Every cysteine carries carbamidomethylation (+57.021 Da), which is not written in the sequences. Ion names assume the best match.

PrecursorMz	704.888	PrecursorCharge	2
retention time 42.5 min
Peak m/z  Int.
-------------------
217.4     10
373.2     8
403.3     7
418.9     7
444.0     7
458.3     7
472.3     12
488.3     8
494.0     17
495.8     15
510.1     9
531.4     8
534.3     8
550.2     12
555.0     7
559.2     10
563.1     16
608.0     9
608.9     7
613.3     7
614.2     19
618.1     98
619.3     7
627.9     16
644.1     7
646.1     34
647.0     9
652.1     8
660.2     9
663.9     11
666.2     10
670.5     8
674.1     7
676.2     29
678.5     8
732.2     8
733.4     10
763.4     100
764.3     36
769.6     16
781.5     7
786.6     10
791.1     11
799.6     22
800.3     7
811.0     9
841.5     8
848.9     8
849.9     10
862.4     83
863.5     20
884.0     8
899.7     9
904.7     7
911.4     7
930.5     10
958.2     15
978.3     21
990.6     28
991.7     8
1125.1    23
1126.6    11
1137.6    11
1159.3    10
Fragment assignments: y6 (676.2), y7 +S (763.4), y8 +V (862.4), y9 +K (990.6), y9(2+) (495.8), y10 +F (1137.6), b6 (646.1), b7 +S (733.4), y11(2+) or b12(2+) (618.1), b6 13C (647.0), y7 13C (764.3), y8 13C (863.5), y9 13C (991.7)
Call: SSPFKVSPLSFGR (prob. 99%)
Bond coverage: 5 of 12 | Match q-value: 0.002 | From protein: Caveolae-associated protein 2 (Cavin2, Q63918) | Protein positions: 287-299 | Species: Mus musculus | Observed mass: 1407.761 Da | Order not shown by the fragments: S1-P3, P8-R13

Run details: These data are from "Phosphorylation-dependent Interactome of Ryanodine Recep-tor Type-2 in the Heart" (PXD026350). Organism(s): Mus musculus. Conditions of this sample: material: heart ventricle lysate. Protein digestion was performed with trypsin. Measured on LTQ Orbitrap Discovery (CID). Low-resolution MS/MS; allow 0.5 m/z on fragment masses.